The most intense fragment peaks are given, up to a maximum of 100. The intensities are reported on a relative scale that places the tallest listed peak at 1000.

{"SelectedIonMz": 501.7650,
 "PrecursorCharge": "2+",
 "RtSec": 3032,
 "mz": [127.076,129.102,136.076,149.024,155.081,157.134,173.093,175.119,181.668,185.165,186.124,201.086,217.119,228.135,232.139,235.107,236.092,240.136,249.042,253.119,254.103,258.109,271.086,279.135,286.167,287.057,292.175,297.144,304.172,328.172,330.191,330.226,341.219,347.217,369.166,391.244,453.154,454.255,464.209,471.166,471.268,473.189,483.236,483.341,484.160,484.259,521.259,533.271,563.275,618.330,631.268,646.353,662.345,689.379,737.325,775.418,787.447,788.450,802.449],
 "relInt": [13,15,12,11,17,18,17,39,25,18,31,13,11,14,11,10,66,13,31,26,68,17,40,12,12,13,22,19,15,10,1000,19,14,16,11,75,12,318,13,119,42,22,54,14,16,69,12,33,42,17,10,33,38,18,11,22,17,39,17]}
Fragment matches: {"173.093": "a(2)", "175.119": "y(1)", "201.086": "b(2)", "232.139": "y(2)", "258.109": "b(3)", "533.271": "y(5)", "646.353": "y(6)", "802.449": "y(8)"}
First choice: AEGVLSVDGR
Estimated confidence: highly likely
Also possible: none found
Intensity explained: 7%
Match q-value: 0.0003
Protein's organism: Mycobacterium tuberculosis
Measured neutral mass: 1001.515 Da
Order taken from the database: A1-E2, S6-D8
Looks chimeric with: AGVLVVSSDR, charge 2, m/z 501.78; its peaks: b(3) 228.135, b(4) 341.219, y(4) 464.209, y(6) 662.345

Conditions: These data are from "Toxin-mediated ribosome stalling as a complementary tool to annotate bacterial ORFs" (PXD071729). Source organism: Mycobacterium tuberculosis H37Rv. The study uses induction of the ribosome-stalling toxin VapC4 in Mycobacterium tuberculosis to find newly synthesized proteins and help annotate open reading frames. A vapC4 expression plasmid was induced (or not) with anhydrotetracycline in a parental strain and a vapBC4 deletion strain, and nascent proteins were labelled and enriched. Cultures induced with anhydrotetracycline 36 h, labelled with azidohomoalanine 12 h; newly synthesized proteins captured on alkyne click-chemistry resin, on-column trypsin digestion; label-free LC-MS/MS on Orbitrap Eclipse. Enzymatic digestion was performed using trypsin. Data were collected on Orbitrap Eclipse.